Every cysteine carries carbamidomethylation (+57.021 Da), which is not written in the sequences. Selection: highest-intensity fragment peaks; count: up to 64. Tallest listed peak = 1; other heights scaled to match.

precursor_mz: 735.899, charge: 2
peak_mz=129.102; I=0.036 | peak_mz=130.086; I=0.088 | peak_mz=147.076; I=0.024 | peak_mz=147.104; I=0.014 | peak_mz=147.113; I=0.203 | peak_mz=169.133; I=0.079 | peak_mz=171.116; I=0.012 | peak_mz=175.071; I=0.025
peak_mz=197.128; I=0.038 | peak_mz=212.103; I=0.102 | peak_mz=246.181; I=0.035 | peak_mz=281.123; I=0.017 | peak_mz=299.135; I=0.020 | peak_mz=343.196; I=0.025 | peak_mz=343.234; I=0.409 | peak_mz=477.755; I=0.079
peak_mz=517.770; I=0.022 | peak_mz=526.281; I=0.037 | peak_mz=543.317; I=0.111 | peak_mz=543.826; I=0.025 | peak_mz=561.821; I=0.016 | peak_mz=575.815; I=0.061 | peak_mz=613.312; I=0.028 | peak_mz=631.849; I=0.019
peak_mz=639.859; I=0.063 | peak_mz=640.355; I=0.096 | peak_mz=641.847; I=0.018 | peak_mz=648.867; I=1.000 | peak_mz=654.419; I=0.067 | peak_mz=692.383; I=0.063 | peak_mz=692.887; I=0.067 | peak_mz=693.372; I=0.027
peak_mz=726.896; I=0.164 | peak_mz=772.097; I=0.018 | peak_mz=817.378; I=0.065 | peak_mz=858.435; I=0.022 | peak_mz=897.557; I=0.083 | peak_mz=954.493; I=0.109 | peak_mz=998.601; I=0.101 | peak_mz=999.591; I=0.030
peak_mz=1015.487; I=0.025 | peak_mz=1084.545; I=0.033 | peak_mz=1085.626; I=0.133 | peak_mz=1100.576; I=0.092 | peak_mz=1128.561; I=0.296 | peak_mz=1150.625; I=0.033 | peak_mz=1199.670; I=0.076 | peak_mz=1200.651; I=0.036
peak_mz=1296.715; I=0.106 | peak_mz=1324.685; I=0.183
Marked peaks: 129.102 y1-18; 130.086 y1-17; 147.076 a2; 147.113 y1; 169.133 int PV-28; 175.071 b2; 197.128 int PV; 212.103 int PN; 246.181 y2; 281.123 int SPN-18; 299.135 int SPN; 343.234 y3; 543.317 y10(2+); 613.312 b12(2+); 639.859 y12-18(2+); 640.355 y12-17(2+); 648.867 y12(2+); 654.419 y6; 692.383 y13(2+); 692.887 y13(2+)+i; 726.896 precursor-18(2+); 817.378 b8; 897.557 y8; 998.601 y9; 1015.487 b10; 1085.626 y10; 1100.576 a11; 1128.561 b11; 1199.670 y11; 1296.715 y12; 1324.685 b13
Candidate: SSPNSTSRPTLPVK
Confidence: 99%
Chemical formula: C62H107N19O22
Calculated mass: 1469.7838 Da
Explained intensity: 86%
From protein: SUZ RNA-binding domain-containing (SZRD1, Q7Z422)
Species: Homo sapiens
Measured neutral mass: 1469.783 Da

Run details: The specimen is from Homo sapiens. Spectra were acquired by HCD fragmentation.